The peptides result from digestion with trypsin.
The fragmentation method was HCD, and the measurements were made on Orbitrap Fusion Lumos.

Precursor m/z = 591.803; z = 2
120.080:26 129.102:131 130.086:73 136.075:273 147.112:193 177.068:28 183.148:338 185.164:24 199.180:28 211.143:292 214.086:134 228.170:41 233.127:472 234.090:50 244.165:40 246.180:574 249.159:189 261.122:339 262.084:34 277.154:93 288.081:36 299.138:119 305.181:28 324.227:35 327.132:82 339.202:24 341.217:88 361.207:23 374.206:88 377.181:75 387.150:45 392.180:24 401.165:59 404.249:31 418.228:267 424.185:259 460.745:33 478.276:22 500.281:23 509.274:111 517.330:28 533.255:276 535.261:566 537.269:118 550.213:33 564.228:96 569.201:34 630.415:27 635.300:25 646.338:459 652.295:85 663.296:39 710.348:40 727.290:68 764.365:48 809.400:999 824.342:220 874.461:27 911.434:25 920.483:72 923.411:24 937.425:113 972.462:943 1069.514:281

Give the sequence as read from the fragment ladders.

In neutral form, the 2+ precursor at m/z 591.803 has a mass of 1181.591 Da.

y ladder (C-terminus first), start = water + proton (19.018):
y1 147.112: +128.094 = K
y2 246.180: +99.068 = V
y3 361.207: +115.027 = D
y4 418.228: +57.021 = G
y5 533.255: +115.027 = D
y6 646.338: +113.083 = L/I
y7 809.400: +163.062 = Y
y8 972.462: +163.062 = Y
y9 1069.514: +97.052 = P
Delta (MH+ - last y): 113.08 = L/I

b series, read from the N-terminus, starting from a proton (1.007):
b2 211.143: +210.136 = possibly L/I + P
b3 374.206: +163.063 = Y
b4 537.269: +163.063 = Y
b? 937.425: +400.156 = an unresolved gap
From the final b ion to the whole peptide (MH+ minus water): 227.16 = possibly K + V

The peptide LPYYIDGDVK is the match, with a theoretical mass of 1181.597 Da. The masses do not tell L from I, so that choice is not read from the ladders.

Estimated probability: 0.99
Peak identities:
ion	m/z
y_1	147.112
y_2	246.180
y_3	361.207
y_4	418.228
y_5	533.255
y_6	646.338
y_7	809.400
y_8	972.462
y_9	1069.514
y_9++	535.261
b_2	211.143
b_3	374.206
b_4	537.269
b_8	937.425
y_1-H2O	129.102
y_1-NH3	130.086
y_2-H2O	228.170
a_2	183.148
a_4	509.274
internal PY-CO	233.127
internal YI-CO	249.159
internal PY	261.122
internal YI	277.154
internal DGD	288.081
internal YY-CO	299.138
internal YY	327.132
internal DGDV	387.150
internal YID	392.180
internal IDGD	401.165
internal PYY	424.185
internal PYYID	652.295
Y immonium	136.075